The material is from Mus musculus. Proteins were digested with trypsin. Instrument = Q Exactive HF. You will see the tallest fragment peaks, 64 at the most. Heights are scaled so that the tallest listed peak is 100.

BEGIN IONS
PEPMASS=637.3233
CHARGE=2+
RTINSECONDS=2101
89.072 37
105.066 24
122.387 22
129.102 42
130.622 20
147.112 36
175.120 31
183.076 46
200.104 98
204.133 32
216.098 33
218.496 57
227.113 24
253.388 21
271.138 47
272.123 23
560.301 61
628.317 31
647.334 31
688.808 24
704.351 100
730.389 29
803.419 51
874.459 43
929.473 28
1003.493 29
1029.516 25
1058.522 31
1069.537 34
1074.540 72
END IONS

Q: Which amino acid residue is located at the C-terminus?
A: K, lysine.

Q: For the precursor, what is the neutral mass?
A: 1272.632 Da, where the mass equals 2 times (m/z − 1.00728).

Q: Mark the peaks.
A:
  147.11 y1
  560.30 y6
  647.33 y7
  704.35 y8
  803.42 y9
  874.46 y10
  1003.49 y11
  1074.54 y12
  200.10 b2
  271.14 b3
  129.10 y1-H2O
  183.08 b2-NH3
  628.32 prec-H2O 2+
  272.12 internal AEA

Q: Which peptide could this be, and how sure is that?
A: AQAEAVGSPGTSAK
Assignment confidence: near certain
Close rivals: n/a

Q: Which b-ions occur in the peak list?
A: b2 and b3.

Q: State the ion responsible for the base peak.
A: Identity of m/z 704.351: y8 - the last 8 residues (GSPGTSAK), charge 1+.

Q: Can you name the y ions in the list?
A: y1, y6, y7, y8, y9, y10, y11 and y12.

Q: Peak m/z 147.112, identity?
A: The identity of the m/z 147.112 peak is y1: the last residue (K), charge 1+.